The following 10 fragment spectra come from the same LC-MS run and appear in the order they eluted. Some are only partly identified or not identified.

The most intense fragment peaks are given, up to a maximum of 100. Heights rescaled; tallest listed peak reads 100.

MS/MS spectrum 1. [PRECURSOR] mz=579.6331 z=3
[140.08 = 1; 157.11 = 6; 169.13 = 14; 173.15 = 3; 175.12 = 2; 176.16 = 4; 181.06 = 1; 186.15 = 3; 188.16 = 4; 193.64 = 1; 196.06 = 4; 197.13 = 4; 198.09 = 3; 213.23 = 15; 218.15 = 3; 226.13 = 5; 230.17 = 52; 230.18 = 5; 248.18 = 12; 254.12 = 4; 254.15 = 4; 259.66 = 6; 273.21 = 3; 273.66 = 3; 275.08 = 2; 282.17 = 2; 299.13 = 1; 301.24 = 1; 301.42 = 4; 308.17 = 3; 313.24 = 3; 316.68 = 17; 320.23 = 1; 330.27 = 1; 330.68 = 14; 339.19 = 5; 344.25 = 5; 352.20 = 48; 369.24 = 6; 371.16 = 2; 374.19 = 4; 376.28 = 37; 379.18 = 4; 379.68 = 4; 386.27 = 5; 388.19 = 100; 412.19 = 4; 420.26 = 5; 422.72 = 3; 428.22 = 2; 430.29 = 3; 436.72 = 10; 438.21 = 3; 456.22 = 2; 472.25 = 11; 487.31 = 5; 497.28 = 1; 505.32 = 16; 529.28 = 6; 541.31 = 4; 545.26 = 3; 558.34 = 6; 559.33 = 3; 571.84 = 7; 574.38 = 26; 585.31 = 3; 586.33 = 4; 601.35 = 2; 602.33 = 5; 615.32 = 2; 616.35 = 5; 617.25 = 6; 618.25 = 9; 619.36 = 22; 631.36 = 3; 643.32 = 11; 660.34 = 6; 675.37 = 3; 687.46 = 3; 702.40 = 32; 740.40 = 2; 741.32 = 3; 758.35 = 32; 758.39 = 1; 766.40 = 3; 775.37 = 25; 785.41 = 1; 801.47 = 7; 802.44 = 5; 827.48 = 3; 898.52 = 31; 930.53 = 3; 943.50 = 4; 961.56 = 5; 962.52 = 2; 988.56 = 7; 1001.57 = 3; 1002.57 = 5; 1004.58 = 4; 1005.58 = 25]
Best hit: [TMT6plex]-RC[Carbamidomethyl]NDPVM[Oxidation]NEK[TMT6plex]
Confidence in the match: 99%
Other possibilities: none in contention
Theoretical neutral mass: 1735.8751 Da
From protein: Connector enhancer of kinase suppressor of ras 2 (Cnksr2, Q80YA9)
Organism: Mus musculus
Ions assigned:
193.64: b1(2+)
230.17: cleaved tag
273.66: b2(2+)
330.68: b3(2+)
376.28: y1
379.18: b4-H2O(2+)
379.68: b4-NH3(2+)
386.27: b1
388.19: b4(2+)
436.72: b5(2+)
487.31: y2-H2O
505.32: y2
529.28: b2-NH3
601.35: y3-H2O
602.33: y3-NH3
619.36: y3
643.32: b3-NH3
660.34: b3
702.40: y4-CH4SO
758.35: b4-NH3
766.40: y4
775.37: b4
801.47: y5-CH4SO
898.52: y6-CH4SO
962.52: y6

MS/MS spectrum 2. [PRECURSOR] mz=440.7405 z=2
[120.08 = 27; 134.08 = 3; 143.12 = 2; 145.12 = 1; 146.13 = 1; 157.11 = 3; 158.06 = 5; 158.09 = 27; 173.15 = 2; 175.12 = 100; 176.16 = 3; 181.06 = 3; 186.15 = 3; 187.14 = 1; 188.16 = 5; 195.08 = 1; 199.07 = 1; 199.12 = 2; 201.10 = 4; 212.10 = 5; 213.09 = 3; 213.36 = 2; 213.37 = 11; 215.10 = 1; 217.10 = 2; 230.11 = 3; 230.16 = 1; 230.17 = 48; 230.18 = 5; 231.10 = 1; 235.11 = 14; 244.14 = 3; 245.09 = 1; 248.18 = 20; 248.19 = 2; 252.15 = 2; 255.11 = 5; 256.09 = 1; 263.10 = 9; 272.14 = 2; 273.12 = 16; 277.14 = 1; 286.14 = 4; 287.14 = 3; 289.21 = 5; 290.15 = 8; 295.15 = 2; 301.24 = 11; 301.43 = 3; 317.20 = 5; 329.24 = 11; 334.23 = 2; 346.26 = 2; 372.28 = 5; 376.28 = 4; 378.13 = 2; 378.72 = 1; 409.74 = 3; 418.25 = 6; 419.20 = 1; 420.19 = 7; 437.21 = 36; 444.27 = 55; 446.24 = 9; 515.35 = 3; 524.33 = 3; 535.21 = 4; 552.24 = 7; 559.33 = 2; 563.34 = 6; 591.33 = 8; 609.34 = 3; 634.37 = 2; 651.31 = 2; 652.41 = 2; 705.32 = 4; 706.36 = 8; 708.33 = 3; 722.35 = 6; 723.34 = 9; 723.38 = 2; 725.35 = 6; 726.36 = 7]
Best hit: no peptide assigned

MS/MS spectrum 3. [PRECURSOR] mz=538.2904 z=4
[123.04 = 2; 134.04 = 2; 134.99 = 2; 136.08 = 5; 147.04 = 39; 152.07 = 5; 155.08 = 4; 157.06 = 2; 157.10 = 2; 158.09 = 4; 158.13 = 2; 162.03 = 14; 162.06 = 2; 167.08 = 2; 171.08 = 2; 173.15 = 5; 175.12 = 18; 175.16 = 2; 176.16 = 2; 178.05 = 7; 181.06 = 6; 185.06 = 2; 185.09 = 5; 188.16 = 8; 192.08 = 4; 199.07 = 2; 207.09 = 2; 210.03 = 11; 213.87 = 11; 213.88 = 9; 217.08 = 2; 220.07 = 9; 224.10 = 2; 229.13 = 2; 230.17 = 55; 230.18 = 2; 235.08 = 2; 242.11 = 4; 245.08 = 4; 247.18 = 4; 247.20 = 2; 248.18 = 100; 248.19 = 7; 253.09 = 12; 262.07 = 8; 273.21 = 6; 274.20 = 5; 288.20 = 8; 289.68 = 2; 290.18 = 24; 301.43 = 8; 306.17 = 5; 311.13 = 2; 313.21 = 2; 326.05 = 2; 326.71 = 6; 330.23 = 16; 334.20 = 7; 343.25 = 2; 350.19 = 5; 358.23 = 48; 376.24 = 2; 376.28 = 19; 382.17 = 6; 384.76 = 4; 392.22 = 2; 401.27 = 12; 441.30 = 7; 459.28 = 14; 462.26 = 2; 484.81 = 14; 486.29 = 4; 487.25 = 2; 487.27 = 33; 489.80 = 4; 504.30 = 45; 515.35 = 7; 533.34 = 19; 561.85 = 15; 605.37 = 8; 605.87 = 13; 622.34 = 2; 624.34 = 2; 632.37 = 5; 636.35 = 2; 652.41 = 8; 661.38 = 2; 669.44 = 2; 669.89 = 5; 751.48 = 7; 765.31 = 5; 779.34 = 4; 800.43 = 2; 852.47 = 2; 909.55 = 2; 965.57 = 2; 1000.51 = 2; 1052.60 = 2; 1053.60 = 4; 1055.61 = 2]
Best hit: none found

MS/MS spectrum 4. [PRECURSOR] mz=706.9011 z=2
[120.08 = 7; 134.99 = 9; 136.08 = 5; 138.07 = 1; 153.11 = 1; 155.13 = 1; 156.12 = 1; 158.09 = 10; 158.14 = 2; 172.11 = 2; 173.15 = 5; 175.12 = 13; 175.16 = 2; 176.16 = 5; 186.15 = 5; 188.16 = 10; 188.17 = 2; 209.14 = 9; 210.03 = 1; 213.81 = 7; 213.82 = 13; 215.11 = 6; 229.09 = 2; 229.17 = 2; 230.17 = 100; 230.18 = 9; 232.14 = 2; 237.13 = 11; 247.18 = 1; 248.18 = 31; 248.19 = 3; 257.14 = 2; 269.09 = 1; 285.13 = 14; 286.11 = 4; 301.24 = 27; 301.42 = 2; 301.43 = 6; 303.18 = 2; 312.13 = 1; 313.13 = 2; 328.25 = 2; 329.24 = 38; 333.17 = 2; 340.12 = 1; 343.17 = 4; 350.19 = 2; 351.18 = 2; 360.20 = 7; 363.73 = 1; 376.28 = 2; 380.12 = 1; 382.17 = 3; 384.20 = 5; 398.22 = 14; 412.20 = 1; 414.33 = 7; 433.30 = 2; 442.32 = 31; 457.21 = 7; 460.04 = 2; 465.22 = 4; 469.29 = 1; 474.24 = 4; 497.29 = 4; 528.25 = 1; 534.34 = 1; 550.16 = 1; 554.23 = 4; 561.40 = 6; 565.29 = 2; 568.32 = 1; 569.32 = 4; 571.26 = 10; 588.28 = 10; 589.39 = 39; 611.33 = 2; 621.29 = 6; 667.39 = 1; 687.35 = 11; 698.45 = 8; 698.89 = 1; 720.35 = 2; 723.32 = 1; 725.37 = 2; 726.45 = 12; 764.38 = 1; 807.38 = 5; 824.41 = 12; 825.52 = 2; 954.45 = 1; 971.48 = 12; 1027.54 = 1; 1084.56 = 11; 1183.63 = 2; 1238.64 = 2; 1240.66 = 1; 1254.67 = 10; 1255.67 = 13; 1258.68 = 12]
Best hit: [TMT6plex]-VLFHVNNGAGR
Confidence in the match: 99%
Other possibilities: none in contention
Theoretical neutral mass: 1411.7887 Da
From protein: Laminin subunit alpha-1 (Lama1, P19137)
Organism: Mus musculus
Ions assigned:
120.08: imm F
158.09: y1-NH3
175.12: y1
209.14: int HV-CO
215.11: y2-NH3
229.09: int NN
230.17: cleaved tag
232.14: y2
237.13: int HV
257.14: int FH-CO
285.13: int FH
286.11: int NNG
301.24: a1
303.18: y3
329.24: b1
343.17: y4-NH3
351.18: int HVN
360.20: y4
384.20: int FHV
398.22: int LFH
414.33: a2
442.32: b2
457.21: y5-NH3
465.22: int HVNN
474.24: y5
497.29: int LFHV
561.40: a3
571.26: y6-NH3
588.28: y6
589.39: b3
611.33: b10-NH3(2+)
687.35: y7
698.45: a4
726.45: b4
807.38: y8-NH3
824.41: y8
825.52: b5
954.45: y9-NH3
971.48: y9
1084.56: y10

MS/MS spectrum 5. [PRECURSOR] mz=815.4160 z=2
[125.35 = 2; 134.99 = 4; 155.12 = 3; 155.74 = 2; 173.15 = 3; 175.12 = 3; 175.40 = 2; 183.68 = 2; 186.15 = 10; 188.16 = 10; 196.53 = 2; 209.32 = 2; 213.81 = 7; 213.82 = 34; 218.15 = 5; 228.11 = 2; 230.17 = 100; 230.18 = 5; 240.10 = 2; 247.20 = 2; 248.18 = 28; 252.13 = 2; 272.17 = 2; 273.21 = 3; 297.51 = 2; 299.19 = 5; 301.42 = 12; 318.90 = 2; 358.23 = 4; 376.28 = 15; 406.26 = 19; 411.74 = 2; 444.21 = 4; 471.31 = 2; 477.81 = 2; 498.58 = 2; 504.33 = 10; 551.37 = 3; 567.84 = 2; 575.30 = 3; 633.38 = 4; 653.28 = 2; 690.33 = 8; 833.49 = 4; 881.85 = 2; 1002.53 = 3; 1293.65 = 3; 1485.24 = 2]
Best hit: unassigned

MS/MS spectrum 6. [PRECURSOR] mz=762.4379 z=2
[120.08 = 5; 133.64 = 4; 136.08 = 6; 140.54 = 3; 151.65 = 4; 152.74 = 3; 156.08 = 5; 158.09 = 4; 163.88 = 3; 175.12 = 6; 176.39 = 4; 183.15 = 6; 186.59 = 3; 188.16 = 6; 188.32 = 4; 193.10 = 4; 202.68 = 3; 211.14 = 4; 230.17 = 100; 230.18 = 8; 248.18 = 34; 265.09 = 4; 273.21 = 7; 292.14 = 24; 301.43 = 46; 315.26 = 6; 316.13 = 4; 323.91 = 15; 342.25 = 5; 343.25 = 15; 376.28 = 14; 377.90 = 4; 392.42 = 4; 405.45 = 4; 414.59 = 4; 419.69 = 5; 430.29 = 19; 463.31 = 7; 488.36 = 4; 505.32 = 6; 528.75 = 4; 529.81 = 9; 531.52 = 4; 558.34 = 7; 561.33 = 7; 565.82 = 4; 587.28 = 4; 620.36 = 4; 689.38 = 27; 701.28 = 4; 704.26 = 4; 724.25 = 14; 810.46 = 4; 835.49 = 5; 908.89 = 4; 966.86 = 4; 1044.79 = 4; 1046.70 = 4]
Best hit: [TMT6plex]-LSMQLQMSK[TMT6plex]
Confidence in the match: 80%
Other possibilities: none in contention
Ions assigned:
230.17: cleaved tag
315.26: a1
343.25: b1
376.28: y1
430.29: b2
463.31: y2
561.33: b3
689.38: b4
835.49: y5

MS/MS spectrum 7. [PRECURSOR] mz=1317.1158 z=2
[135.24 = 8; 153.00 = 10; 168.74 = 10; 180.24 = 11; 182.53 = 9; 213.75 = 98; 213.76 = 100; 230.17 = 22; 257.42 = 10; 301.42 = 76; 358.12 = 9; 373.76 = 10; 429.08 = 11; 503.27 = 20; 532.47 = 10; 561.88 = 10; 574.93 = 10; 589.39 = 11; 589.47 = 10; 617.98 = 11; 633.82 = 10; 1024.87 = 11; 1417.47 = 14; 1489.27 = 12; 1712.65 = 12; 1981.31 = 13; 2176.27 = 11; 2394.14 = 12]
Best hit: unassigned

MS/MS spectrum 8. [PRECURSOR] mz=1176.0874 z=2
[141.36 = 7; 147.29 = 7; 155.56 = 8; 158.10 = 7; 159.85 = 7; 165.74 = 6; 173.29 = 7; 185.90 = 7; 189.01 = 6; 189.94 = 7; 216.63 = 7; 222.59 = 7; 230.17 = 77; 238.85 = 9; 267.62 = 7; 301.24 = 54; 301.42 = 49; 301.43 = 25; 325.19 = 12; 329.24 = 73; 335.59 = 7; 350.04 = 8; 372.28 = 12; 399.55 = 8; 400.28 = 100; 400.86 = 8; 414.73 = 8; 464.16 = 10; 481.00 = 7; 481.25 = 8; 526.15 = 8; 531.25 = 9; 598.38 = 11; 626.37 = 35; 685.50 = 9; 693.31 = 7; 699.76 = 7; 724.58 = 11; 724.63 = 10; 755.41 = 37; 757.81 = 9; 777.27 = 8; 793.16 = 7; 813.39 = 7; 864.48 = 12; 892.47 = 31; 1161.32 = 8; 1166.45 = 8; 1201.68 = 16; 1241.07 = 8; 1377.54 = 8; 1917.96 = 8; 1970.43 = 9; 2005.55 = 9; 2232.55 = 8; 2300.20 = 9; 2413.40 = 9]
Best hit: none found

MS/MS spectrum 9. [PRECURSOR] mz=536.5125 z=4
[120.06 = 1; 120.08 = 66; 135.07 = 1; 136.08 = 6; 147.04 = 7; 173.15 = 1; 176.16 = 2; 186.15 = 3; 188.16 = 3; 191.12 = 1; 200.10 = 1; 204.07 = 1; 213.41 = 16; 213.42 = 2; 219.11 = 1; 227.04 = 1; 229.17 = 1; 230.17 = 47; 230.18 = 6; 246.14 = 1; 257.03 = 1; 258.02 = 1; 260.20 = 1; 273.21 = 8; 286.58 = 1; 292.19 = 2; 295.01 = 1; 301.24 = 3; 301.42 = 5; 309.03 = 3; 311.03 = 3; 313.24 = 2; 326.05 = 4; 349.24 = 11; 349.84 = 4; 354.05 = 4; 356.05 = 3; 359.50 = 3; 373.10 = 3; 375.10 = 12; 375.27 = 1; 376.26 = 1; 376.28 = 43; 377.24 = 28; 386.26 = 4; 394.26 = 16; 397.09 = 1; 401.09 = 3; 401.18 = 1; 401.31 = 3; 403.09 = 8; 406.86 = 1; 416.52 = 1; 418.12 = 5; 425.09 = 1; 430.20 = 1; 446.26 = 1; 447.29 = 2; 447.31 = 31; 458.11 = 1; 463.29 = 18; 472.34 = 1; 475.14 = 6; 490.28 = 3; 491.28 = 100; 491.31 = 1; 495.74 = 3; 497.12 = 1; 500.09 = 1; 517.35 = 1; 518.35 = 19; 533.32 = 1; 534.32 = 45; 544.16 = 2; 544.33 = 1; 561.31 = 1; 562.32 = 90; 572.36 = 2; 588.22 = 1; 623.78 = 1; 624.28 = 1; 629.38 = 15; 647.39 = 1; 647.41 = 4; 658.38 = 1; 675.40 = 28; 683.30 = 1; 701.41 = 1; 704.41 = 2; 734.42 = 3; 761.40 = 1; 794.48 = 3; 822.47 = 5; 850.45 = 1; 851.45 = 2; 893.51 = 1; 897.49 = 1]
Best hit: no peptide assigned

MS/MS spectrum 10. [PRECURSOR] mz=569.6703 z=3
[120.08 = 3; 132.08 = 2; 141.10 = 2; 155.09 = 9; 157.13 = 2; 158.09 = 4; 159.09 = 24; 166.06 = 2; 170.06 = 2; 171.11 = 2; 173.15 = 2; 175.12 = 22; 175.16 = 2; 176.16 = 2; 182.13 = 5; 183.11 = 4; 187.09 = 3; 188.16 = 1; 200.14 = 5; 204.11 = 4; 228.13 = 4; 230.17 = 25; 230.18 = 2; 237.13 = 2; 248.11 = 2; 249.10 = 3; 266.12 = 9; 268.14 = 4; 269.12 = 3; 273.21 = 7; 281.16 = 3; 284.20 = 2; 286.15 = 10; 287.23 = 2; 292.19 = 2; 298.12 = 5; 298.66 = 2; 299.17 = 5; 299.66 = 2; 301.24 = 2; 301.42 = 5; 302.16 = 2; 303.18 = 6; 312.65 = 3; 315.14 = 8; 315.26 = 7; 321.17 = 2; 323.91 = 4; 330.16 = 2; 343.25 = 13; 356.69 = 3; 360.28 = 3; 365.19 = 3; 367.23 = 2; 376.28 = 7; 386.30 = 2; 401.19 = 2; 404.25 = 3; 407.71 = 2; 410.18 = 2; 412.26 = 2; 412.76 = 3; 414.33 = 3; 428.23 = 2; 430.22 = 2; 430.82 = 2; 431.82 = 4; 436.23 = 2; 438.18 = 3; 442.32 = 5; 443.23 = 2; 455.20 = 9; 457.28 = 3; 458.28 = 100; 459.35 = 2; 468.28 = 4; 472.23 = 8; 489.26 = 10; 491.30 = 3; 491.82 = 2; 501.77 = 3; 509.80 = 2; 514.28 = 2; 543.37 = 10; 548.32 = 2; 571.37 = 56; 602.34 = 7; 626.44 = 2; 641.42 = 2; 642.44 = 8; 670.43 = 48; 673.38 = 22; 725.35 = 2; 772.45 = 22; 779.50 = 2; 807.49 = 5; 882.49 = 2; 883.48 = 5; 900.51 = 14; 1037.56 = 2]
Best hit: [TMT6plex]-LDIVHQVAIWQR
Confidence in the match: 99%
Other possibilities: none in contention
Theoretical neutral mass: 1705.9831 Da
From protein: Large ribosomal subunit protein uL4m (Mrpl4, Q9DCU6)
Organism: Mus musculus
Ions assigned:
158.09: y1-NH3
159.09: imm W
171.11: int VA
175.12: y1
200.14: int QV-CO
228.13: int QV
230.17: cleaved tag
237.13: int VH
266.12: int HQ
284.20: int VAI
286.15: y2-NH3
299.17: int QVA
303.18: y2
315.14: int WQ
315.26: a1
343.25: b1
365.19: int VHQ
404.25: b5(2+)
412.26: int QVAI
428.23: int IWQ
436.23: int HQVA
458.28: b2
468.28: b6(2+)
472.23: y3-NH3
489.26: y3
543.37: a3
571.37: b3
602.34: y4
642.44: a4
670.43: b4
673.38: y5
772.45: y6
779.50: a5
807.49: b5
883.48: y7-NH3
900.51: y7
1037.56: y8

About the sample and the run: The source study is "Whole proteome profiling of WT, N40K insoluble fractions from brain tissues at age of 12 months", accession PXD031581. This one is from Mus musculus. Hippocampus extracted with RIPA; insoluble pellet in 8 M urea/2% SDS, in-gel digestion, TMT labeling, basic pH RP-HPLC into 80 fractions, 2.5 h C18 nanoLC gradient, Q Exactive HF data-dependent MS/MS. Sample details: run type: fraction series; material: hippocampus; time: 12 months of age; extract: RIPA-insoluble fraction (8 M urea, 2% SDS); tmt mix: wild type and N40K transgenic; fraction: 32. Enzymatic digestion was performed using trypsin. Measured on Q Exactive HF (HCD).